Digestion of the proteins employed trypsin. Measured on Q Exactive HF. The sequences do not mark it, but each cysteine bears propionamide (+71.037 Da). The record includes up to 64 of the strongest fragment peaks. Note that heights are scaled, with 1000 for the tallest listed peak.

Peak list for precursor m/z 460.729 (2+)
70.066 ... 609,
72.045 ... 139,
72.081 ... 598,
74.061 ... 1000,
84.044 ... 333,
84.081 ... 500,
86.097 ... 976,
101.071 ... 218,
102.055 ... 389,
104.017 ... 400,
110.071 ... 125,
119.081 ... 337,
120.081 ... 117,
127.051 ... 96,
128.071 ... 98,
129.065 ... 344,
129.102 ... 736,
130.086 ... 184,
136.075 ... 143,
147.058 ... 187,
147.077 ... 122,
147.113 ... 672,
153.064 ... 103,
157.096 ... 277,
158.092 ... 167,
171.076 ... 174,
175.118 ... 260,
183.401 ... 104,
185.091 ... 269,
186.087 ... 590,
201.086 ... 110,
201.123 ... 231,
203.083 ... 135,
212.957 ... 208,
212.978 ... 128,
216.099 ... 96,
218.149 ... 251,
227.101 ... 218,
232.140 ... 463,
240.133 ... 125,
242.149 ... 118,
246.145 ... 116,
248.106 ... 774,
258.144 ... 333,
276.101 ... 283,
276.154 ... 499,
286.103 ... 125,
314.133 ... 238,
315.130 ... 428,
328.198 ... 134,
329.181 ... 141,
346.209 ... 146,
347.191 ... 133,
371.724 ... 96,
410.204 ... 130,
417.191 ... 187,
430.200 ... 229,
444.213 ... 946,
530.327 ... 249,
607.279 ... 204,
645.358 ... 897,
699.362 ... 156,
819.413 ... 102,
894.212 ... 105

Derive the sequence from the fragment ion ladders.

The precursor, m/z 460.729 with charge state 2+, has neutral mass 919.443 Da.

Stepping through the y ions from the C-terminus, beginning from water plus a proton (19.018):
y1 147.113: +128.095 = K
y2 218.149: +71.036 = A
y3 346.209: +128.060 = Q
y5 530.327: +184.118 = possibly A + L/I (order not shown)
y6 645.358: +115.031 = D
y7 819.413: +174.055 = C(+71.04)
From the last y ion to the whole peptide (MH+): 101.04 = T

Sequence with mass gaps: TCD{184.118}QAK.

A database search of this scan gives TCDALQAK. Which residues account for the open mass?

184.118: AL, 184.121 by calculation
Whole peptide: calculated 919.443 Da, measured 919.443.

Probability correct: 0.99
Fragment annotation: y1 = 147.113, y2 = 218.149, y3 = 346.209, y5 = 530.327, y6 = 645.358, y7 = 819.413, y7²⁺ = 410.204, b2 = 276.101, y1-H2O = 129.102, y1-NH3 = 130.086, y2-NH3 = 201.123, y3-H2O = 328.198, y3-NH3 = 329.181, a1 = 74.061, a2 = 248.106, immonium Q-NH3 = 84.044, immonium K-NH3 = 84.081, immonium L/I = 86.097, immonium Q = 101.071